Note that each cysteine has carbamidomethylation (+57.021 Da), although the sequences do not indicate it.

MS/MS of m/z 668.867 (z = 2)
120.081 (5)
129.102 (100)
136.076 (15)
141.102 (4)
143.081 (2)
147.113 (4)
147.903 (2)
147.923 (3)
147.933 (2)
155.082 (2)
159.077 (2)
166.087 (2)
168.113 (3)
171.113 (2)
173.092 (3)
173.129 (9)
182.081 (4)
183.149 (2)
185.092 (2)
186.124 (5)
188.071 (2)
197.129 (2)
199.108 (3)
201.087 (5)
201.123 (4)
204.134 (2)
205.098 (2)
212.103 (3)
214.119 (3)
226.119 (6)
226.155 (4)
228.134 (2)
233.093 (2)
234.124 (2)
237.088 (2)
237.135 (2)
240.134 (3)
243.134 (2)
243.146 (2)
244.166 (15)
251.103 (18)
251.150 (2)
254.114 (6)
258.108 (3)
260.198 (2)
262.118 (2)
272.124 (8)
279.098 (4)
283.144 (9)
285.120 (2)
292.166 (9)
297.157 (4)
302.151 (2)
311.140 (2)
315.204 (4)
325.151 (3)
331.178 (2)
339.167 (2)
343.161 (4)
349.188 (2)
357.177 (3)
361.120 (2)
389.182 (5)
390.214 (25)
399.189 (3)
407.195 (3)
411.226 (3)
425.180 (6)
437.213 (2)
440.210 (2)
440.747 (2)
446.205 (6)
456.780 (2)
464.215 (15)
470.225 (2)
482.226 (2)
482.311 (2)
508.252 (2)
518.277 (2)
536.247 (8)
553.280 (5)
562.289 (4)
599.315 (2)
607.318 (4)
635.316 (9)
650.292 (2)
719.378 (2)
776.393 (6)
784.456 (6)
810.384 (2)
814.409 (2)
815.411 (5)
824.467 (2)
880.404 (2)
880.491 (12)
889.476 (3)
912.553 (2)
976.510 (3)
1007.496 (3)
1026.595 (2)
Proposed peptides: {"YFNKGAEVIAPK": 0.95}
Monoisotopic mass: 1335.7187 Da | Matched intensity: 38% | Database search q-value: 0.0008 | Source protein: Glutamate dehydrogenase (gdh-1, Q23621) | Organism: Caenorhabditis elegans | Neutral mass: 1335.719 Da | Termini: one end was not made by the enzyme
Assignments:
imm F: 120.08
y1-H2O: 129.10
imm Y: 136.08
y1: 147.11
y2-H2O: 226.16
y2: 244.17
a2: 283.14
b2: 311.14
y3: 315.20
b3: 425.18
y9++: 456.78
b4-NH3: 536.25
b4: 553.28
y8: 784.46
b7: 810.38
y9: 912.55
y10: 1026.60

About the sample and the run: Origin (species): Caenorhabditis elegans. Conditions of this sample: strain: syp-4::ha(ie29); gfp::cosa-1(meIs8); genotype: HA-tagged SYP-4, GFP-tagged COSA-1; material: meiotic nuclei from germline; time: young adult (48 hours after L1); medium: peptone-enriched nematode growth medium with E. coli OP50; treatment: bait: anti-HA antibody (SYP-4::HA); extract: anti-HA immunoprecipitation, in-gel digestion. The peptides result from digestion with chymotrypsin.